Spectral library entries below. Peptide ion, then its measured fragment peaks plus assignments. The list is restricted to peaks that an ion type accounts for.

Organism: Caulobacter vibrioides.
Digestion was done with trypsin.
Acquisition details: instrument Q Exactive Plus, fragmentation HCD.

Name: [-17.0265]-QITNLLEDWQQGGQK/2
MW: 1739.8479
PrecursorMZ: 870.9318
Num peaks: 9
326.17 16 b3
389.21 23 y4
440.22 28 b4
517.27 21 y5
525.30 19 a5
553.30 100 b5
831.41 26 y7
1075.48 60 y9
1188.57 49 y10
Conf.: confident, 99%